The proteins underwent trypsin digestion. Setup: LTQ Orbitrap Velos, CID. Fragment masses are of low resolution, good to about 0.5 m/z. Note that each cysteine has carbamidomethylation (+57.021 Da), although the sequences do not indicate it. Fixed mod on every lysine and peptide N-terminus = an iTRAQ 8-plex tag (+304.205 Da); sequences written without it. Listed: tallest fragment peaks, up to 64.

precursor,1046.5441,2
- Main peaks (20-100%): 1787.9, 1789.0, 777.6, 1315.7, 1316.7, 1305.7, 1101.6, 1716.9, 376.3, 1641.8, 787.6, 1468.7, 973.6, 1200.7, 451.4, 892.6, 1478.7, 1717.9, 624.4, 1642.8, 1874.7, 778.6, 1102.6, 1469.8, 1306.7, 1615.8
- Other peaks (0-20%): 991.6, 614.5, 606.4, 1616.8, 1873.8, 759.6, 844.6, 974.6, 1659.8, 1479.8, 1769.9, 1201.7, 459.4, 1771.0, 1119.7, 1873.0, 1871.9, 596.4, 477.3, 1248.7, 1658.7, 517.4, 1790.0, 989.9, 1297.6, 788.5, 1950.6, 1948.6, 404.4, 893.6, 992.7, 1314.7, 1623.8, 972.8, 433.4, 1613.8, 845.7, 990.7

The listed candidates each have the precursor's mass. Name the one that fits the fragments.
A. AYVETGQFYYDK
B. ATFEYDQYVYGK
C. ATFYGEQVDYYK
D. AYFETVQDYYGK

C fits best.

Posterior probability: 0.99
Fragment assignments:
m/z 376.3: b1+
m/z 433.4: y1-H2O+
m/z 451.4: y1+
m/z 459.4: b2-H2O+
m/z 477.3: b2+
m/z 596.4: a3+ or y2-H2O+
m/z 606.4: b3-H2O+
m/z 614.5: y2+
m/z 624.4: b3+
m/z 759.6: a4+ or y3-H2O+
m/z 777.6: y3+
m/z 778.6: y3+ isotope
m/z 787.6: b4+
m/z 788.5: b4+ isotope
m/z 844.6: b5+
m/z 845.7: b5+ isotope
m/z 892.6: y4+
m/z 893.6: y4+ isotope
m/z 973.6: b6+
m/z 974.6: b6+ isotope
m/z 991.6: y5+
m/z 992.7: y5+ isotope
m/z 1101.6: b7+
m/z 1119.7: y6+
m/z 1200.7: b8+
m/z 1201.7: b8+ isotope
m/z 1248.7: y7+
m/z 1297.6: b9-H2O+
m/z 1305.7: y8+
m/z 1306.7: y8+ isotope
m/z 1315.7: b9+
m/z 1316.7: b9+ isotope
m/z 1468.7: y9+
m/z 1469.8: y9+ isotope
m/z 1478.7: b10+
m/z 1479.8: b10+ isotope
m/z 1613.8: a11+
m/z 1615.8: y10+
m/z 1616.8: y10+ isotope
m/z 1623.8: b11-H2O+
m/z 1641.8: b11+
m/z 1642.8: b11+ isotope
m/z 1716.9: y11+
m/z 1717.9: y11+ isotope